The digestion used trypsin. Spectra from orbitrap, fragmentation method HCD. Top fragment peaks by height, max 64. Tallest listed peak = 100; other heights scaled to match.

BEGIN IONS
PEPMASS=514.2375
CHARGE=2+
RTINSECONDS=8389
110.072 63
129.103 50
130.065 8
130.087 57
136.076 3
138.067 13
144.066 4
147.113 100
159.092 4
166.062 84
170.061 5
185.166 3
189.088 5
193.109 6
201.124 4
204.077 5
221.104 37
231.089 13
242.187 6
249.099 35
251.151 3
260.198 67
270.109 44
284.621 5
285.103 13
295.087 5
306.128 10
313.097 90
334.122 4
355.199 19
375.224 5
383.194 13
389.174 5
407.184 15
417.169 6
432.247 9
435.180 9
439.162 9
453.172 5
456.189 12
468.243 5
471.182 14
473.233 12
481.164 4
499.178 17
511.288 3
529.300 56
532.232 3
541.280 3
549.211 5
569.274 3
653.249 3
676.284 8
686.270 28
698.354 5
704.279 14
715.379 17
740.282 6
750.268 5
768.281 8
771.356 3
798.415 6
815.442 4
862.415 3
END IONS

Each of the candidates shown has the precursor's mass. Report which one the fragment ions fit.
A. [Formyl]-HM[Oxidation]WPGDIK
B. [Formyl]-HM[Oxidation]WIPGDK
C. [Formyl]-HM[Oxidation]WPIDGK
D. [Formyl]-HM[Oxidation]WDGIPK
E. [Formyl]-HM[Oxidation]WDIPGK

Answer: A
b and y ions matched: 12 for A, 7 for B, 8 for C, 7 for D and 7 for E.

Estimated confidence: probable
Annotated peaks:
147.113 y1 +K
260.198 y2 +I
375.224 y3 +D
432.247 y4 +G
529.300 y5 +P
715.379 y6 +W
862.415 y7 +M[Oxidation]
166.062 b1 +[Formyl]-H
313.097 b2 +M[Oxidation]
499.178 b3 +W
653.249 b5 +PG
768.281 b6 +D
129.103 y1-H2O
130.087 y1-NH3
242.187 y2-H2O
511.288 y5-H2O
698.354 y6-NH3
798.415 y7-CH4SO
249.099 b2-CH4SO
295.087 b2-H2O
435.180 b3-CH4SO
481.164 b3-H2O
532.232 b4-CH4SO
704.279 b6-CH4SO
750.268 b6-H2O
138.067 a1
285.103 a2
471.182 a3
740.282 a6
270.109 PGD internal
306.128 M[Oxidation]W-CO internal
334.122 M[Oxidation]W internal
383.194 PGDI internal
456.189 WPGD internal
110.072 H immonium
159.092 W immonium